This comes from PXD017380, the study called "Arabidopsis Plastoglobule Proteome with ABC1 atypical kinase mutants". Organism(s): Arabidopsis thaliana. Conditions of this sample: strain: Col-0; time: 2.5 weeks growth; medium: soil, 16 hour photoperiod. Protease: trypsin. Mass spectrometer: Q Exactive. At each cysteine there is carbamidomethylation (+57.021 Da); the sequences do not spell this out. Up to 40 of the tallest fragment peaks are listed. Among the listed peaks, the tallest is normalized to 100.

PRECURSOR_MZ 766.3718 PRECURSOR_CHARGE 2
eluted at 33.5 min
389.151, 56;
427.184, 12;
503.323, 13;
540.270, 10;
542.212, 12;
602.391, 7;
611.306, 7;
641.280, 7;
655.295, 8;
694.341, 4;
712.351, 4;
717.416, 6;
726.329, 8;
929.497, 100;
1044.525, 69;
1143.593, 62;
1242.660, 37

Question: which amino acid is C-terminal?
K, lysine.

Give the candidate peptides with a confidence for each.
* CEVVDPDDVIATAK (confident)

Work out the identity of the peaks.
[(503.323, "y5"), (602.391, "y6"), (717.416, "y7"), (929.497, "y9"), (1044.525, "y10"), (1143.593, "y11"), (1242.660, "y12"), (389.151, "b3"), (427.184, "internal VDPD"), (540.270, "internal PDDVI"), (611.306, "internal PDDVIA")]

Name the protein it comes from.
Granule-bound starch synthase 1, chloroplastic/amyloplastic (GBSS1, Q9MAQ0), residues 530 to 543 (other genes whose proteins hold it: 1).

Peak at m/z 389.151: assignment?
m/z 389.151: b3, the first 3 residues (CEV), charge 1+.